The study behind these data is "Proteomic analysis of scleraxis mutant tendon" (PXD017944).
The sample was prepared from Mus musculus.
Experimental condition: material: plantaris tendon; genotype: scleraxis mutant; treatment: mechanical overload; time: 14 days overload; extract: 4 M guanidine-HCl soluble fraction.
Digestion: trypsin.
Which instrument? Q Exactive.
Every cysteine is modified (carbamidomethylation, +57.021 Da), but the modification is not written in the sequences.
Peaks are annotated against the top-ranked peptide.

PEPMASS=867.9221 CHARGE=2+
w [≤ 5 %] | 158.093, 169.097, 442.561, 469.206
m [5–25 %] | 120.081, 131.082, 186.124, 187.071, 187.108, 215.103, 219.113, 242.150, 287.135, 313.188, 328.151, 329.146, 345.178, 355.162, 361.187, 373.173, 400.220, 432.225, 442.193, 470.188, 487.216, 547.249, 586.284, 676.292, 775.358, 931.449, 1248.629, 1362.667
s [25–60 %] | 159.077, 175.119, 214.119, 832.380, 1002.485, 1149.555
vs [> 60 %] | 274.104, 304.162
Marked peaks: y1 +R (175.119) | y2 +E (304.162) | y5 +GAD (547.249) | y6 +E (676.292) | y7 +V (775.358) | y8 +G (832.380) | y9 +V (931.449) | y10 +A (1002.485) | y11 +F (1149.555) | y12 +V (1248.629) | y13 +N (1362.667) | b2 +SA (159.077) | b3 +D (274.104) | b4 +V (373.173) | b5 +N (487.216) | b6 +V (586.284) | y1-NH3 (158.093) | y2-NH3 (287.135) | b4-H2O (355.162) | b5-H2O (469.206) | b5-NH3 (470.188) | a2 (131.082) | a4 (345.178) | int(VN-CO) (186.124) | int(AD) (187.071) | int(DV-CO) (187.108) | int(VN) (214.119) | int(DV) (215.103) | int(FA) (219.113) | int(VNV) (313.188) | int(DVN) (329.146) | int(NVF) (361.187) | int(NVFA) (432.225) | immonium F (120.081)
Assignment: SADVNVFAVGVEGADER
Reliability: 0.99
Alternatives: nothing close
Molecular formula: C73H115N21O28; Precursor error: +4.4 ppm; Cleavages seen: 13 of 16; Source protein: Collagen alpha-3(VI) chain (Col6a3, E9PWQ3); Residues: 166-182; Taxon: Mus musculus; Residues whose order the peaks leave open: S1-A2, G13-D15